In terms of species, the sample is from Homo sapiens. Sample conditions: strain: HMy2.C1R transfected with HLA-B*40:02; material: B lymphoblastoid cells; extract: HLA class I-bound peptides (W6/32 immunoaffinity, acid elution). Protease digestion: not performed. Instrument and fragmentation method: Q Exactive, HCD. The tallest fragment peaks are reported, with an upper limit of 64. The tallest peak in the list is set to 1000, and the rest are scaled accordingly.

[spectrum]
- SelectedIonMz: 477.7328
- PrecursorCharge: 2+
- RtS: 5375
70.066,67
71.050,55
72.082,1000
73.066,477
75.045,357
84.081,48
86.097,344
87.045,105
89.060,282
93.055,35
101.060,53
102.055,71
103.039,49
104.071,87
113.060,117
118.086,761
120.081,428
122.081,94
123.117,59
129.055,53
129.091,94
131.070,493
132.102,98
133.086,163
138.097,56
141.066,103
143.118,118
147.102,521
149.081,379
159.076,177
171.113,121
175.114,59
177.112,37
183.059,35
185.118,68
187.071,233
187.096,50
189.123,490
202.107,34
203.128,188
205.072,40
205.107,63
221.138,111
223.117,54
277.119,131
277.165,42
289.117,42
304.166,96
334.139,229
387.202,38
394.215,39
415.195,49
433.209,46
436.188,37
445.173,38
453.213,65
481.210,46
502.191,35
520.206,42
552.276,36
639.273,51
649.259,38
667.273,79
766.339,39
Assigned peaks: y1 +V (118.086), y2 +A (189.123), b2 +GE (187.071), b3 +F (334.139), b5 +EG (520.206), b6 +F (667.273), b7 +V (766.339), y2-H2O (171.113), b4-H2O (445.173), b5-H2O (502.191), b6-H2O (649.259), a2 (159.076), a6 (639.273), internal GFV (304.166), internal EGFV (433.209), internal FEGF (481.210), immonium V (72.082), immonium E (102.055), immonium F (120.081)
Best candidate: GEFEGFVAV
ID confidence: 0.99
Chemical formula: C45H63N9O14
Precursor error: +1.7 ppm
Explained intensity: 42%
Protein: Dipeptidyl peptidase 3 (DPP3, Q9NY33)
Residues: 326-334
Observed mass: 953.451 Da
Order taken from the database: G1-E2, E4-G5